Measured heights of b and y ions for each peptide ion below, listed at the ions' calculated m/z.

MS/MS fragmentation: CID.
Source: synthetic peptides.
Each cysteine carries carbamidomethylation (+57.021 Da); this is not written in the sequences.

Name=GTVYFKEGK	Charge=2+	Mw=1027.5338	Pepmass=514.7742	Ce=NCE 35
mz RA ion
147.113 1 y1
159.076 2 b2
204.134 28 y2
231.140 1 y4²⁺
258.145 6 b3
333.177 8 y3
386.205 23 y6²⁺
413.211 1 b7²⁺
421.208 4 b4
435.740 87 y7²⁺
441.721 1 b8²⁺
461.272 17 y4
486.263 10 y8²⁺
568.277 7 b5
608.340 60 y5
696.372 4 b6
771.404 100 y6
825.414 49 b7
870.472 19 y7
882.436 5 b8
971.520 1 y8

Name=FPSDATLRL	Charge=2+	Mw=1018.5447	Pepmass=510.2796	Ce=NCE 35
mz RA ion
245.128 14 b2
287.190 1 y5²⁺
288.203 3 y2
332.160 3 b3
344.703 1 y6²⁺
388.219 1 y7²⁺
401.287 5 y3
436.745 100 y8²⁺
444.732 19 b8²⁺
447.187 6 b4
502.335 11 y4
518.225 1 b5
573.372 15 y5
619.272 1 b6
688.399 11 y6
732.356 1 b7
775.431 46 y7
872.484 6 y8
888.457 1 b8

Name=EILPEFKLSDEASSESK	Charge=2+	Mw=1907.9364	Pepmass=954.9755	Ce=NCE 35
mz RA ion
356.218 2 b3
363.187 1 y3
450.219 4 y4
453.271 1 b4
470.199 2 y9²⁺
529.300 1 b9²⁺
537.251 5 y5
582.313 1 b5
590.788 1 y11²⁺
608.289 5 y6
651.335 1 b11²⁺
664.322 11 y12²⁺
728.844 3 y13²⁺
729.382 6 b6
730.369 1 b13²⁺
737.331 26 y7
777.370 100 y14²⁺
833.912 32 y15²⁺
838.407 4 b15²⁺
852.358 7 y8
857.477 3 b7
881.923 4 b16²⁺
890.454 13 y16²⁺
939.390 21 y9
970.561 3 b8
1052.474 23 y10
1057.593 2 b9
1172.620 13 b10
1180.569 12 y11
1301.662 3 b11
1327.638 14 y12
1372.699 2 b12
1456.680 4 y13
1459.731 1 b13
1546.764 1 b14
1553.733 24 y14
1666.817 3 y15
1675.806 5 b15
1762.838 2 b16